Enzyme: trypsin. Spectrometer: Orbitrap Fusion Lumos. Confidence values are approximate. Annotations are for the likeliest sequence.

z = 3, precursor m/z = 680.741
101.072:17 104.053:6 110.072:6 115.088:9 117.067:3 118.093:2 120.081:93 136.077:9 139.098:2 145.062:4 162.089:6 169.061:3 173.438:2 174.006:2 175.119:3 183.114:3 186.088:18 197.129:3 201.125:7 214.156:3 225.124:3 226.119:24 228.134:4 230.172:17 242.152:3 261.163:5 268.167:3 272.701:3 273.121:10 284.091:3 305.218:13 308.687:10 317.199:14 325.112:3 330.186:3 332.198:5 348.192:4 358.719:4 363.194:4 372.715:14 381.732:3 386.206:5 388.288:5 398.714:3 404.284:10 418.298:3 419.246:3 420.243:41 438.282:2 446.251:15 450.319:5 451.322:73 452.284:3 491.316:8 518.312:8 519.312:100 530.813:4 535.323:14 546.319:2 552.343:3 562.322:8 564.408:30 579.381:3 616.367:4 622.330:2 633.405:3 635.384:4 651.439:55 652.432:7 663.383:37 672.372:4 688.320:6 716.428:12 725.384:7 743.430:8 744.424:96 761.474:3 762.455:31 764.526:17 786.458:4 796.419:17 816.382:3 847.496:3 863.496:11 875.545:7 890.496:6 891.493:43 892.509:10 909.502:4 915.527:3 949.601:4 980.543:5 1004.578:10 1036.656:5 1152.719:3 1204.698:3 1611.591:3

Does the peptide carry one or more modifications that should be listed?
Yes. Modification(s): a TMTpro tag on the N-terminus and a TMTpro tag on K13.

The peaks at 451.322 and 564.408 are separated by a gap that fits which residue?
The difference is 113.086, which corresponds to leucine or isoleucine (L/I), residue mass 113.084.

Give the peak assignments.
451.322 (y1+), 564.408 (y2+), 651.439 (y3+), 764.526 (y4+), 949.601 (y6+), 420.243 (b1+), 519.312 (b2+), 616.367 (b3+), 744.424 (b4+), 891.493 (b5+), 1004.578 (b6+), 438.282 (y5-NH3++), 491.316 (a2+), 716.428 (a4+), 863.496 (a5+), 117.067 (int(SG-CO)), 145.062 (int(SG)), 183.114 (int(LS-H2O)), 186.088 (int(GQ)), 197.129 (int(VP)), 201.125 (int(LS)), 214.156 (int(QL-CO)), 226.119 (int(PQ)), 242.152 (int(QL)), 261.163 (int(FL)), 273.121 (int(SGQ)), 348.192 (int(FLS)), 386.206 (int(LSGQ)), 101.072 (imm(Q)), 120.081 (imm(F)), 305.218 (tag ion)

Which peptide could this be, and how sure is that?
1. [TMTpro]-DVPQFLSGQLSIK[TMTpro]	near certain, 99%